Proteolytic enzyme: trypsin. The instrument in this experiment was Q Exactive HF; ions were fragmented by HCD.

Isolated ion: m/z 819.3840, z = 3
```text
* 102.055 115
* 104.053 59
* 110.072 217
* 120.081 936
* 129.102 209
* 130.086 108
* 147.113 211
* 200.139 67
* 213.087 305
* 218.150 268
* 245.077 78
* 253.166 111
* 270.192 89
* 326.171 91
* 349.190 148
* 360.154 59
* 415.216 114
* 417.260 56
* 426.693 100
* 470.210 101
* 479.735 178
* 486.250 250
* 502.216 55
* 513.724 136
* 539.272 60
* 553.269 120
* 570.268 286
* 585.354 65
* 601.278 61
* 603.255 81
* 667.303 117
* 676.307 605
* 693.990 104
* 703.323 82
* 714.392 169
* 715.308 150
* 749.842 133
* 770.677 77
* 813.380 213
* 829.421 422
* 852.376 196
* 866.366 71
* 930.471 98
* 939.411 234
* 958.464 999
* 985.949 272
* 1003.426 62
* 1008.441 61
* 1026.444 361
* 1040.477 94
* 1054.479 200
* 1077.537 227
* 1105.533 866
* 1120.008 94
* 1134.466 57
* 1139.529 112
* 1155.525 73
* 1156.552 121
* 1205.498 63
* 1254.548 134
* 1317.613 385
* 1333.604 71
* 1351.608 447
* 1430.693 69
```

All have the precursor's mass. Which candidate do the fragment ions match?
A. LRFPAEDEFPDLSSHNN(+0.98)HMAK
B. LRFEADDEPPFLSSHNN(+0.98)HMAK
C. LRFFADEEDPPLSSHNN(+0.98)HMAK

Choice A, LRFPAEDEFPDLSSHNN(+0.98)HMAK.

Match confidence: 95%
Also possible: LRFPAEDEFPDLSSHN(+0.98)NHMAK (prob. 5%)
Interpreted peaks, assuming the first: E immonium at 102.055, M immonium at 104.053, H immonium at 110.072, F immonium at 120.081, y1-H2O at 129.102, y1-NH3 at 130.086, y1 at 147.113, y2-H2O at 200.139, int(PD) at 213.087, y2 at 218.150, int(ED) at 245.077, b2-NH3 at 253.166, b2 at 270.192, int(PDL) at 326.171, y3 at 349.190, int(FPD) at 360.154, b7++ at 415.216, b3 at 417.260, y7++ at 426.693, y8++ at 470.210, b8++ at 479.735, y4 at 486.250, y9++ at 513.724, b9++ at 553.269, y10++ at 570.268, b5 at 585.354, y5 at 601.278, y12-H2O++ at 667.303, y12++ at 676.307, b6 at 714.392, y13++ at 749.842, prec-H2O+++ at 813.380, b7 at 829.421, y7 at 852.376, a8 at 930.471, y8 at 939.411, b8 at 958.464, b17++ at 985.949, y9-H2O at 1008.441, y9 at 1026.444, b18++ at 1054.479, a9 at 1077.537, b9 at 1105.533, b19++ at 1120.008, y10 at 1139.529, b20++ at 1155.525, y11 at 1254.548, b11 at 1317.613, y12-H2O at 1333.604, y12 at 1351.608, b12 at 1430.693